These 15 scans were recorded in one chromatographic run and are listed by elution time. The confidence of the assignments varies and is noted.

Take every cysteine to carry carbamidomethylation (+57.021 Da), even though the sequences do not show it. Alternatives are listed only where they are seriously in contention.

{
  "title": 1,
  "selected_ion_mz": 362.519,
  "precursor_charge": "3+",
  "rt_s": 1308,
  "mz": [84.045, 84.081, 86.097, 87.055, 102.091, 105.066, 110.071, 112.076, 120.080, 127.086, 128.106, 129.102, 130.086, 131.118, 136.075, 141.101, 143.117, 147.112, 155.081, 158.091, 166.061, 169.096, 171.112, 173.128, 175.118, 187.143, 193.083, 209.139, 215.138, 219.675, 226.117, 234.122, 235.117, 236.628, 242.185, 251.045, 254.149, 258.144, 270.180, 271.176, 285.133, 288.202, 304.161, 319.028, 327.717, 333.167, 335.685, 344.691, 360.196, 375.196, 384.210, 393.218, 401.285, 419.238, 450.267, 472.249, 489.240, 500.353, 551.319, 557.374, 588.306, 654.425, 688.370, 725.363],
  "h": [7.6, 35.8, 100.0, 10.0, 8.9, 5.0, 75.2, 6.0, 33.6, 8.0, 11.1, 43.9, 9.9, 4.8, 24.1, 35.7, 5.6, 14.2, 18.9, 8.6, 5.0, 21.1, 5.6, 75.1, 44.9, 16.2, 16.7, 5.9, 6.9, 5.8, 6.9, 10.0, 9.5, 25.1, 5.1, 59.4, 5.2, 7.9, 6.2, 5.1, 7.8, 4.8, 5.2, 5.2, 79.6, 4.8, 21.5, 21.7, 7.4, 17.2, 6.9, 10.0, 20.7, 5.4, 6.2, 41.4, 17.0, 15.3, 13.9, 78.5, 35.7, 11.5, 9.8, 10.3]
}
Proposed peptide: VNFHVENAR
Estimated probability: 0.99
Modifications: none | Formula: C47H72N16O14 | Share of listed intensity explained: 20% | Bond coverage: 5 of 8 | Observed mass: 1084.535 Da
Assigned peaks:
Imm-E-H2O: 84.05
Imm-N: 87.06
Imm-H: 110.07
Imm-F: 120.08
y1-NH3+: 158.09
y1+: 175.12
y3+: 360.20
y4+: 489.24
y5+: 588.31
y6+: 725.36
Probable co-eluting peptide: APGVIIR, charge 2, m/z 363.24; its peaks: b2+ 169.10, b3+ 226.12, y2+ 288.20, y3+ 401.29, y4+ 500.35, y5+ 557.37, y6+ 654.43

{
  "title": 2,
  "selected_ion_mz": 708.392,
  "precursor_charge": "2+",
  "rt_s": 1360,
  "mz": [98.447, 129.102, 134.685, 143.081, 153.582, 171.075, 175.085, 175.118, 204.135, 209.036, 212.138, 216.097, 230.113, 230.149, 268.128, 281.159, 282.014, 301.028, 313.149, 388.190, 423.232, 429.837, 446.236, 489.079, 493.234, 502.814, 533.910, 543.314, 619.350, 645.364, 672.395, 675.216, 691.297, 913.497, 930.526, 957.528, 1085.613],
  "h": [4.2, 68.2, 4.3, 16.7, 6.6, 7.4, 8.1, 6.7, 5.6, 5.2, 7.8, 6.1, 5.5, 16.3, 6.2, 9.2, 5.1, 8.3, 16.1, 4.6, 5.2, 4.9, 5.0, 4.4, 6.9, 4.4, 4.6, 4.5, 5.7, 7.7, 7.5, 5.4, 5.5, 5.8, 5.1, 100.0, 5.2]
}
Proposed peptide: AASTKPSTPLSVTR
Estimated probability: 0.90
Modifications: none | Formula: C60H106N18O21 | Share of listed intensity explained: 40% | Bond coverage: 6 of 13 | Observed mass: 1414.769 Da
Assigned peaks:
b2+: 143.08
y1+: 175.12
b3+: 230.11
b4-H2O+: 313.15
y10++: 543.31
y6+: 672.40
y9+: 957.53
y10+: 1085.61

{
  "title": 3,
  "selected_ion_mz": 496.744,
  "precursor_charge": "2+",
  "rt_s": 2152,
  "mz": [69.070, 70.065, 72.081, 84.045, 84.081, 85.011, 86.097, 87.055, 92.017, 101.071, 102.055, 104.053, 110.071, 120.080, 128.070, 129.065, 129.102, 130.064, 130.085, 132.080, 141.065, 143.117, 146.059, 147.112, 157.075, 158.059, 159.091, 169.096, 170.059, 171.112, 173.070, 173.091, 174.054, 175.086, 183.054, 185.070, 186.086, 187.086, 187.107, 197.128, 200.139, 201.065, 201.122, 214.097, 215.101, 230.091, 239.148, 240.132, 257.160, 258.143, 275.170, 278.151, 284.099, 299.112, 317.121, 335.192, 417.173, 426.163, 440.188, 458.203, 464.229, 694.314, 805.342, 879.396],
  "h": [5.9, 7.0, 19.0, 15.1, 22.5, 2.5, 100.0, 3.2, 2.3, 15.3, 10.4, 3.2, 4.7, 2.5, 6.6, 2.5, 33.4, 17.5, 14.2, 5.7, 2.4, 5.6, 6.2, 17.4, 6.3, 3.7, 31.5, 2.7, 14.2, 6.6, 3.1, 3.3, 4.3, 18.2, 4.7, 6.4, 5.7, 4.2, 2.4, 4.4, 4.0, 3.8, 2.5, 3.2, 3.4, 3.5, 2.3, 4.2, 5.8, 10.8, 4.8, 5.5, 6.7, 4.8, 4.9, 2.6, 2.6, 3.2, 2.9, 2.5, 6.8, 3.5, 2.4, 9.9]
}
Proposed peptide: IGQTEWMK
Estimated probability: 0.99
Modifications: none | Formula: C44H69N11O13S | Share of listed intensity explained: 55% | Bond coverage: 6 of 7 | Observed mass: 991.473 Da
Assigned peaks:
Imm-E-H2O: 84.05
Imm-K-NH3: 84.08
Imm-L/I: 86.10
Imm-Q: 101.07
Imm-E: 102.06
Imm-M: 104.05
y1-H2O+: 129.10
y1-NH3+: 130.09
a2+: 143.12
y1+: 147.11
Imm-W: 159.09
b2+: 171.11
y2+: 278.15
internal TEW: 417.17
y3+: 464.23
y5+: 694.31
y6-NH3+: 805.34
y7+: 879.40

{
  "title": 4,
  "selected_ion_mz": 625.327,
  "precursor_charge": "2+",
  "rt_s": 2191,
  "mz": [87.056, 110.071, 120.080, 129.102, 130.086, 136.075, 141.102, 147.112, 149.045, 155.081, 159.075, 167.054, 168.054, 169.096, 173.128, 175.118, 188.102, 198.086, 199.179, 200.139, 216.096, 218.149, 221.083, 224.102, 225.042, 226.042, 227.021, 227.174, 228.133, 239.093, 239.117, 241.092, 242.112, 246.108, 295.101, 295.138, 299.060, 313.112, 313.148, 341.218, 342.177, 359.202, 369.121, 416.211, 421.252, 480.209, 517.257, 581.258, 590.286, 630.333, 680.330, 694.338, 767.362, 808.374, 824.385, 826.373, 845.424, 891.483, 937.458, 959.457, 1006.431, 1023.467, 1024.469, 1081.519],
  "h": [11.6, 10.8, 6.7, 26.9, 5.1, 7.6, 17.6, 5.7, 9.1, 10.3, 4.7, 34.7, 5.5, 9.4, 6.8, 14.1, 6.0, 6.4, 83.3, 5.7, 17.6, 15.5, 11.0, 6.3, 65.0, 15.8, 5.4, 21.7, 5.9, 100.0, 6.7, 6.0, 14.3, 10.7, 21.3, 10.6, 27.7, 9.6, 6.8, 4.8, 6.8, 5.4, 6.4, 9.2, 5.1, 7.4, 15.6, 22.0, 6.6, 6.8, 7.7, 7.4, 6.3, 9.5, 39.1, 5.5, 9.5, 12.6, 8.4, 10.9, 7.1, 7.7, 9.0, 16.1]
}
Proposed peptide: LLNTNITM(+15.99)DAK
Estimated probability: 0.90
Modifications: oxidation on M8 | Formula: C52H92N14O19S | Share of listed intensity explained: 30% | Bond coverage: 8 of 10 | Observed mass: 1248.639 Da
Assigned peaks:
Imm-N: 87.06
y1-H2O+: 129.10
y1-NH3+: 130.09
y1+: 147.11
a2+: 199.18
y2-H2O+: 200.14
y2+: 218.15
b2+: 227.17
b3+: 341.22
y4-CH4SO+: 416.21
y4+: 480.21
y5-CH4SO+: 517.26
y5+: 581.26
y6+: 694.34
y7+: 808.37
y9-NH3+: 1006.43
y9+: 1023.47
y9+ isotope: 1024.47
Probable co-eluting peptide: APGSIGSSSFPSR, charge 2, m/z 625.31; its peaks: b2+ 169.10, y1+ 175.12, b4+ 313.15, y3+ 359.20, y6+ 680.33, y7+ 767.36, y8+ 824.39, y11+ 1081.52

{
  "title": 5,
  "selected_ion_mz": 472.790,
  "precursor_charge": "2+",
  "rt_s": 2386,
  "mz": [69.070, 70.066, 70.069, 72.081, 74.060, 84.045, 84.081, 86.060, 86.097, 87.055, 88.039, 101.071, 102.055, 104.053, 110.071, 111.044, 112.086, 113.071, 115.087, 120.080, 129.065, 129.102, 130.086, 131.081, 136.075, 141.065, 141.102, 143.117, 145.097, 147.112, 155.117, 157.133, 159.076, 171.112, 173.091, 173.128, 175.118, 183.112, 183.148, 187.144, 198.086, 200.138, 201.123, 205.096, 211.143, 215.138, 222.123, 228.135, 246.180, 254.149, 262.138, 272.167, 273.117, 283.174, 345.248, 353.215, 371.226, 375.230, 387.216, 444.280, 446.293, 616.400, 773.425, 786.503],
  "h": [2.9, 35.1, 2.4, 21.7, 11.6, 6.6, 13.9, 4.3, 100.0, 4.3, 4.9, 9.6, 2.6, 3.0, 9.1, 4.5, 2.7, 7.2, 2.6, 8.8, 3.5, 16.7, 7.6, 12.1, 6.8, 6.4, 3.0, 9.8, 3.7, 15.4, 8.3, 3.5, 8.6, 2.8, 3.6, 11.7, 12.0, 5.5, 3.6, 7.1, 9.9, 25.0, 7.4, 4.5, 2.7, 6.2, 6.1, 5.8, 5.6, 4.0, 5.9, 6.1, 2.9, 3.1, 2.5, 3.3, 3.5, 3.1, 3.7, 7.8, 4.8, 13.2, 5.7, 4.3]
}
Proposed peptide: GTGLGLTVVK
Estimated probability: 0.99
Modifications: none | Formula: C42H77N11O13 | Share of listed intensity explained: 49% | Bond coverage: 7 of 9 | Observed mass: 943.565 Da
Assigned peaks:
Imm-V: 72.08
Imm-T: 74.06
Imm-K-NH3: 84.08
Imm-L/I: 86.10
y1-H2O+: 129.10
y1-NH3+: 130.09
a2+: 131.08
b2-H2O+: 141.07
y1+: 147.11
b2+: 159.08
b3-H2O+: 198.09
internal GLG: 228.14
y2+: 246.18
y3+: 345.25
internal GLTV: 371.23
y9++: 444.28
y4+: 446.29
y6+: 616.40
y8+: 786.50

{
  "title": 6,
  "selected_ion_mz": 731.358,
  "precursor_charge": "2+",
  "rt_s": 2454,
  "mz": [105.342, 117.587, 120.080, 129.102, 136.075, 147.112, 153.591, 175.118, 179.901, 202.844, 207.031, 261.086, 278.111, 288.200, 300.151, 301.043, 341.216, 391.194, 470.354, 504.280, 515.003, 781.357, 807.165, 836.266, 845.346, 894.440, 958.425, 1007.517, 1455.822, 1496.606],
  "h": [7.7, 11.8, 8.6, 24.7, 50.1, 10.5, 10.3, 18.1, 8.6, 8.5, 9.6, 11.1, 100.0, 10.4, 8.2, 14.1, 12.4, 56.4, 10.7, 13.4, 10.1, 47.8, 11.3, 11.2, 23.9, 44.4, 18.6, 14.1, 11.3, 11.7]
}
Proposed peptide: YNLLIGEHM(+15.99)AER
Estimated probability: 0.90
Modifications: oxidation on M9 | Formula: C63H100N18O20S | Share of listed intensity explained: 69% | Bond coverage: 5 of 11 | Observed mass: 1460.701 Da
Assigned peaks:
Imm-Y: 136.08
y1+: 175.12
b2-NH3+: 261.09
b2+: 278.11
internal IGE: 300.15
internal NLL: 341.22
b3+: 391.19
b4+: 504.28
y7-CH4SO+: 781.36
y7+: 845.35
y8-CH4SO+: 894.44
y8+: 958.43
y9-CH4SO+: 1007.52

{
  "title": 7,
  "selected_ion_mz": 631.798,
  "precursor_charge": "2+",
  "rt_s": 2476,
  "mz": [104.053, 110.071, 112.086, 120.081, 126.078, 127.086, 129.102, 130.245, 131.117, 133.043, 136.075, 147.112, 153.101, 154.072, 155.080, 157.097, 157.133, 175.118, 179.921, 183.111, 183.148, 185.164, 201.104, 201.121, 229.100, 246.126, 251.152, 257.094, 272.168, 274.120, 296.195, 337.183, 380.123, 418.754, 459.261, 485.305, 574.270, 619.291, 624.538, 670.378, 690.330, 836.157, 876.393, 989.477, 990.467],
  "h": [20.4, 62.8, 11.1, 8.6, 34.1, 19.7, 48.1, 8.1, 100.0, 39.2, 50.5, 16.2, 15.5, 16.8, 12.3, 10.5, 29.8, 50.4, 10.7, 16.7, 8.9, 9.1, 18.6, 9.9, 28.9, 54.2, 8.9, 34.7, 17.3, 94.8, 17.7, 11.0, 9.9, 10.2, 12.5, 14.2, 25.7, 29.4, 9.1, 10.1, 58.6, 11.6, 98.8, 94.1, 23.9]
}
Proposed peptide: LCLGEACVANR
Estimated probability: 0.99
Modifications: only the fixed ones | Formula: C50H87N17O17S2 | Share of listed intensity explained: 42% | Bond coverage: 6 of 10 | Observed mass: 1261.581 Da
Assigned peaks:
Imm-R-NH3: 112.09
Imm-C(cam): 133.04
y1+: 175.12
a2+: 246.13
b2+: 274.12
y4+: 459.26
y5+: 619.29
y6+: 690.33
y8+: 876.39
y9+: 989.48

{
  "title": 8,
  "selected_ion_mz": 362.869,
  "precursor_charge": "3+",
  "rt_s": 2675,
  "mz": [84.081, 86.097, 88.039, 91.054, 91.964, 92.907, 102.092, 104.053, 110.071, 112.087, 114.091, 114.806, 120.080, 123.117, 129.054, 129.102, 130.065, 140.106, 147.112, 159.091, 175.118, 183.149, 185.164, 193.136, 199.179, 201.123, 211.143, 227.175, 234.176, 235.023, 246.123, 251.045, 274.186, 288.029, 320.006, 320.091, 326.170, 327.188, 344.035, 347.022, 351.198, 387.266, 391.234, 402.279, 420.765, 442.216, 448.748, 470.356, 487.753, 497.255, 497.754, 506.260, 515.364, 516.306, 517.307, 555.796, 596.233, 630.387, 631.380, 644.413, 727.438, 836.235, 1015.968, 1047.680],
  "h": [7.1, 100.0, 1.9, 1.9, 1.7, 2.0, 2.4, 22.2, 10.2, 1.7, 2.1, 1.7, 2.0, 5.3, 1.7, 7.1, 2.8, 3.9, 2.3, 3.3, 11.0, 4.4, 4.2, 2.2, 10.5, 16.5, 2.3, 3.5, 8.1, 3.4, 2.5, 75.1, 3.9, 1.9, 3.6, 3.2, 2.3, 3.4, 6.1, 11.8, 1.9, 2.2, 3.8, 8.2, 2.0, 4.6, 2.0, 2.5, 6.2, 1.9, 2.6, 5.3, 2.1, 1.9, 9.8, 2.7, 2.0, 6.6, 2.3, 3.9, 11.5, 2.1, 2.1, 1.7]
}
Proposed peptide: MDLPLDKVR
Estimated probability: 0.99
Modifications: none | Formula: C47H83N13O14S | Share of listed intensity explained: 41% | Bond coverage: 7 of 8 | Observed mass: 1085.585 Da
Assigned peaks:
Imm-K-NH3: 84.08
Imm-L/I: 86.10
Imm-D: 88.04
Imm-M: 104.05
Imm-R-NH3: 112.09
y1+: 175.12
y2+: 274.19
internal DLP: 326.17
y3+: 402.28
y7++: 420.77
y4+: 517.31
y5+: 630.39
y6+: 727.44

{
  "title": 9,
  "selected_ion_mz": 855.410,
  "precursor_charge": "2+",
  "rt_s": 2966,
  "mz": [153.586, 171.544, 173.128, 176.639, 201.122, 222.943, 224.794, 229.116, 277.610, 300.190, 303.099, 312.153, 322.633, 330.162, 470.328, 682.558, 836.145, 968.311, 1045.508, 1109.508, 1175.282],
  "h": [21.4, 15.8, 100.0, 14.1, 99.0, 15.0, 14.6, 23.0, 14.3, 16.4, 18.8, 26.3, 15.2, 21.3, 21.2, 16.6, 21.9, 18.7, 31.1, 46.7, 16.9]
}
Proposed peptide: SIVETAPYM(+15.99)HDGVFK
Estimated probability: 0.60
Also possible: other 0.40
Observed mass: 1708.805 Da
Assigned peaks:
a2+: 173.13
b2+: 201.12
internal VE: 229.12
b3+: 300.19
y9-CH4SO+: 1045.51
y9+: 1109.51

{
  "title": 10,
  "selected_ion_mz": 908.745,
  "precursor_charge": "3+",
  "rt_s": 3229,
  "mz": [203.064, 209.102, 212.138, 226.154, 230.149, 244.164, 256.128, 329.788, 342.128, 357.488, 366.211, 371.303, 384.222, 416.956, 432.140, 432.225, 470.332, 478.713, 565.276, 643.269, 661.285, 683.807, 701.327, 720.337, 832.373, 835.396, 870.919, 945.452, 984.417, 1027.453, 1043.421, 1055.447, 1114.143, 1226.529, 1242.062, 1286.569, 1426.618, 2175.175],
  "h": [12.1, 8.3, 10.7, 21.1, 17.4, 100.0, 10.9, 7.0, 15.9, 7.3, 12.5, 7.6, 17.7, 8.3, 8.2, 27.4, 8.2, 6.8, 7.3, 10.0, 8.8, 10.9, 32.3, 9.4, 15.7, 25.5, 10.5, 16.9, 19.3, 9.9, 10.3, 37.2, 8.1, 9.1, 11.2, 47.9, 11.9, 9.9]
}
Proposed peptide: SDDGGKTWHAPGTKPEDLMGPDGMPK
Estimated probability: 0.90
Modifications: none | Formula: C116H178N32O40S2 | Share of listed intensity explained: 77% | Bond coverage: 11 of 25 | Observed mass: 2723.213 Da
Assigned peaks:
b2+: 203.06
internal HA: 209.10
internal KT-H2O: 212.14
y2-H2O+: 226.15
internal KT: 230.15
y2+: 244.16
internal PGT: 256.13
internal PED: 342.13
internal PGTK: 384.22
b5+: 432.14
y4+: 432.23
b7-H2O+: 643.27
b7+: 661.29
y7+: 701.33
y8+: 832.37
y16++: 835.40
y17++: 870.92
y9+: 945.45
b9+: 984.42
a10+: 1027.45
b10+: 1055.45
y12+: 1286.57

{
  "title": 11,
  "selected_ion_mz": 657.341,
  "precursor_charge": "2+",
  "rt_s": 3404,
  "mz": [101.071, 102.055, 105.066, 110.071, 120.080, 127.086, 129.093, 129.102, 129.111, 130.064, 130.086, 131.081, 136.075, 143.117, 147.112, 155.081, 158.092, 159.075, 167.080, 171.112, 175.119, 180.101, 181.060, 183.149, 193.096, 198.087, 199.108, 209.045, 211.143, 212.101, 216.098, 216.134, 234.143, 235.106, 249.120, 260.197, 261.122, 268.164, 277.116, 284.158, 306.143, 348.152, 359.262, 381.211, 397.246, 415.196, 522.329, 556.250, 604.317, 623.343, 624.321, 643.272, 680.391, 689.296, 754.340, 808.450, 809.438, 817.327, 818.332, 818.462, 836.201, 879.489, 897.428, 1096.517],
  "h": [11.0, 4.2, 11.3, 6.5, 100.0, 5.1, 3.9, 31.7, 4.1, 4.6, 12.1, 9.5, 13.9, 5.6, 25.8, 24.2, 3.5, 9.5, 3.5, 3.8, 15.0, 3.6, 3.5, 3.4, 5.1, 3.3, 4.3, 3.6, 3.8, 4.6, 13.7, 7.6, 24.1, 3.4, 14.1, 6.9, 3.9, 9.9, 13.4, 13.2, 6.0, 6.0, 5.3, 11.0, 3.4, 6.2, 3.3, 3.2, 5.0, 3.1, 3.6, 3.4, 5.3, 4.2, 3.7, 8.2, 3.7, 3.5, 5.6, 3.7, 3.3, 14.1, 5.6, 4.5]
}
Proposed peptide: SAFEAGASAYVLK
Estimated probability: 0.90
Modifications: none | Formula: C60H92N14O19 | Share of listed intensity explained: 48% | Bond coverage: 9 of 12 | Observed mass: 1312.667 Da
Assigned peaks:
Imm-E: 102.06
Imm-F: 120.08
y1-H2O+: 129.10
y1-NH3+: 130.09
a2+: 131.08
Imm-Y: 136.08
y1+: 147.11
b2+: 159.08
internal GAS-H2O: 198.09
internal GAS: 216.10
y2+: 260.20
b3+: 306.14
internal AFE: 348.15
y3+: 359.26
y4+: 522.33
y6+: 680.39
y8+: 808.45
y9+: 879.49

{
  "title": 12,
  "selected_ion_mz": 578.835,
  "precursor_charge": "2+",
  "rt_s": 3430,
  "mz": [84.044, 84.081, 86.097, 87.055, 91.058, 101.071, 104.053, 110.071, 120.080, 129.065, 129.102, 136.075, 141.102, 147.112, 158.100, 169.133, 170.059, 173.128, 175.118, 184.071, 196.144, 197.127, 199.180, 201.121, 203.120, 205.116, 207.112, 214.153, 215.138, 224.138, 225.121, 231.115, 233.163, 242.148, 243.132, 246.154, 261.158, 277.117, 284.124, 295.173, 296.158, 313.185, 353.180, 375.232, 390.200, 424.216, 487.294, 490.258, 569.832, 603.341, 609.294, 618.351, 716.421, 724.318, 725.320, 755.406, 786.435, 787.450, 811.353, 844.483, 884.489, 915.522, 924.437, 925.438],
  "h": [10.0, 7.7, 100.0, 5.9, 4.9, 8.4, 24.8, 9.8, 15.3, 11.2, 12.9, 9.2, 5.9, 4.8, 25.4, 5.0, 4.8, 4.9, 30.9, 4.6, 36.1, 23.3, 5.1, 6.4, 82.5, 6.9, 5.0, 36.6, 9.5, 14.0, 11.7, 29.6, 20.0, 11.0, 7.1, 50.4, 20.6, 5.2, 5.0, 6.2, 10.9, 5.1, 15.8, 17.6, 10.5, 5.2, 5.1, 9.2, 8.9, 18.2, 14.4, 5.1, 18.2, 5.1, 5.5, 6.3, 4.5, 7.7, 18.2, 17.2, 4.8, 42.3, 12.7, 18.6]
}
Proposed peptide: QIAGAILDTVR
Estimated probability: 0.99
Modifications: none | Formula: C50H89N15O16 | Share of listed intensity explained: 40% | Bond coverage: 7 of 10 | Observed mass: 1155.655 Da
Assigned peaks:
Imm-Q-NH3: 84.04
Imm-L/I: 86.10
a1+: 101.07
y1+: 175.12
a2+: 214.15
b2-H2O+: 224.14
b2-NH3+: 225.12
b2+: 242.15
b3-H2O+: 295.17
b3-NH3+: 296.16
b3+: 313.19
b4-NH3+: 353.18
y3+: 375.23
b5-NH3+: 424.22
y4+: 490.26
prec-H2O++: 569.83
y5+: 603.34
y6+: 716.42
y8+: 844.48
y9+: 915.52
Probable co-eluting peptide: MVISDFTDAR, charge 2, m/z 577.78; its peaks: b2+ 231.12, y2+ 246.15, y5+ 609.29, y6+ 724.32, y7+ 811.35, y8+ 924.44

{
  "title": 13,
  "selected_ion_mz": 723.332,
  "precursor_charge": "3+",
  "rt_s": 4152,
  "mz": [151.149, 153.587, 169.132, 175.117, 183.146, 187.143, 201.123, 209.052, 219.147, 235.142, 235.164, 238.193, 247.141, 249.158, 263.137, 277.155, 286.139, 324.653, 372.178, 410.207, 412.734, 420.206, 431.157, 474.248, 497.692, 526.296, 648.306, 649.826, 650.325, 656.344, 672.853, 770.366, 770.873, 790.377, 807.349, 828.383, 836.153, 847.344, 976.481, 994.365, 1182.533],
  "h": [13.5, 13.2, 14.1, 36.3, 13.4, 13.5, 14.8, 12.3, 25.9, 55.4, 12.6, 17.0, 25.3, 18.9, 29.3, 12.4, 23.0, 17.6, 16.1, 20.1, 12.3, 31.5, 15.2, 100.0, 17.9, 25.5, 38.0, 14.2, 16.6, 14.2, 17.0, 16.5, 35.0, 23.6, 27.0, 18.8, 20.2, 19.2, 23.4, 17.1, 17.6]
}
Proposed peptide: YLDDPDQM(+15.99)VVSVAAPMSDAK
Estimated probability: 0.90
Modifications: oxidation on M8 | Formula: C92H146N22O34S2 | Share of listed intensity explained: 25% | Bond coverage: 7 of 19 | Observed mass: 2166.974 Da
Assigned peaks:
y2-NH3+: 201.12
a2+: 249.16
b2+: 277.16
y6++: 324.65
y4+: 420.21
internal PMSD: 431.16
y6+: 648.31
y8+: 790.38
b7+: 847.34
y10+: 976.48
b8+: 994.37
Probable co-eluting peptide: YVFVESMDPAMR, charge 2, m/z 722.83; its peaks: y1+ 175.12, b2+ 263.14, b3+ 410.21, y4+ 474.25, y7+ 807.35, y10+ 1182.53

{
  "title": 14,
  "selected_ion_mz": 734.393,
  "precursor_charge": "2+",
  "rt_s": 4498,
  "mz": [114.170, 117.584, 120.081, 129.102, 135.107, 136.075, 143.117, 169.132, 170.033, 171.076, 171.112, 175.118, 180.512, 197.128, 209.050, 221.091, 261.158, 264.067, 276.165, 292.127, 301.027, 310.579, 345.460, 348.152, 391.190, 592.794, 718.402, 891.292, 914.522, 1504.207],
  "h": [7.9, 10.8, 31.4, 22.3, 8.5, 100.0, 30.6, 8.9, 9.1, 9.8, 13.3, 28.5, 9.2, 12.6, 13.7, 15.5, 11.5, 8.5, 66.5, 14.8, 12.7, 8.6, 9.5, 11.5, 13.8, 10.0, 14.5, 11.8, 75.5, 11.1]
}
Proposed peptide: AVYGYPVTILDTR
Estimated probability: 0.99
Modifications: none | Formula: C68H106N16O20 | Share of listed intensity explained: 62% | Bond coverage: 6 of 12 | Observed mass: 1466.771 Da
Assigned peaks:
Imm-Y: 136.08
a2+: 143.12
internal PV-CO: 169.13
b2+: 171.11
y1+: 175.12
internal PV: 197.13
internal YG: 221.09
y2+: 276.17
y3+: 391.19
y6+: 718.40
y8+: 914.52

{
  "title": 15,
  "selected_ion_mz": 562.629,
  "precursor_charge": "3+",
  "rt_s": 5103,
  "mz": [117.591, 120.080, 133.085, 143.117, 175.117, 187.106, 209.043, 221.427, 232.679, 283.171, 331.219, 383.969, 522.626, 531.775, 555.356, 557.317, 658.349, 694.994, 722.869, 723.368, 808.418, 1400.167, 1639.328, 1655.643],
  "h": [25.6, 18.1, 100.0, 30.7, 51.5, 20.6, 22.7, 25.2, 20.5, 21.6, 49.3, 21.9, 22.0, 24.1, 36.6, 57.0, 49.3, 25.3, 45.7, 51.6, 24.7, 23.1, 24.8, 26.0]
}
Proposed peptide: AGLESDLQALIEDRR
Estimated probability: 0.90
Modifications: none | Formula: C70H120N22O26 | Share of listed intensity explained: 37% | Bond coverage: 5 of 14 | Observed mass: 1684.865 Da
Assigned peaks:
y1+: 175.12
y2+: 331.22
y9++: 557.32
y11++: 658.35
y12++: 722.87
y12++ isotope: 723.37

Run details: In terms of species, the sample is from Nitrospira moscoviensis. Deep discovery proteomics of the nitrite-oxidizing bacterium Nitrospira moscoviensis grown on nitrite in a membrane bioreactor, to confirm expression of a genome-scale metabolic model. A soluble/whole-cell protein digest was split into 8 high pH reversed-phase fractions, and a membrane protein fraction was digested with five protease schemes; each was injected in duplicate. Sample conditions: run type: fraction series; strain: M-1; genome: NZ_CP011801.1; material: cells; medium: NOB mineral salts medium with nitrite; setting: membrane bioreactor, steady state; extract: soluble protein fraction, high pH reversed-phase fractionated; fraction: high pH fraction 4. The peptides result from digestion with trypsin. Note that the instrument was Q Exactive.